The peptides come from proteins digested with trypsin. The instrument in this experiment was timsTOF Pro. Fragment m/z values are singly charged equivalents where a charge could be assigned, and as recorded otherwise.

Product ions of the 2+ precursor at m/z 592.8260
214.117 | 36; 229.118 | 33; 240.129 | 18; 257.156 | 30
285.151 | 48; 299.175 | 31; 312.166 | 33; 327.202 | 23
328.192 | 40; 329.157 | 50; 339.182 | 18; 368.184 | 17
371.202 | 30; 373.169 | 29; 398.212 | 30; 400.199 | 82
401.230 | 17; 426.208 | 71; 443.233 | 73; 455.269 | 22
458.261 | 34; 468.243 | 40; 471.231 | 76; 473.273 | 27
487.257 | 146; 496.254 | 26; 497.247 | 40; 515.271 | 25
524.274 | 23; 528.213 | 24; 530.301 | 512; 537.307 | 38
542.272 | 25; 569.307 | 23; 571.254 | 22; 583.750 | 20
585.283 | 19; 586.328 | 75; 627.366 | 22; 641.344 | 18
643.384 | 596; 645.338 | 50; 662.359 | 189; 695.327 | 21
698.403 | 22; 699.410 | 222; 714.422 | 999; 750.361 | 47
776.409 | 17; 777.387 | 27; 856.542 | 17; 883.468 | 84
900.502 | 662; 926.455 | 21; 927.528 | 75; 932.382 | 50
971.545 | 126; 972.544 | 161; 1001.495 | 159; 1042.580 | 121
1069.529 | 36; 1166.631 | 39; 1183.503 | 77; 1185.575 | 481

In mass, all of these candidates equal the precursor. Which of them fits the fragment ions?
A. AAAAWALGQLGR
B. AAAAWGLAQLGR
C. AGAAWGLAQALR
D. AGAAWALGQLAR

Select A (AAAAWALGQLGR). Compare the matched b and y ions: 10 for A, 8 for B, 0 for C and 1 for D.

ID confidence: confident, 99%
Labelled peaks: b_3 at 214.117, b_4 at 285.151, y_3-17 at 328.192, internal AAW at 329.157, internal AAAW at 400.199, y_4-18 at 455.269, b_5 at 471.231, y_4 at 473.273, y_5 at 530.301, b_6 at 542.272, y_6 at 643.384, y_7 at 714.422, y_8-17 at 883.468, y_8 at 900.502, y_9 at 971.545, y_10 at 1042.580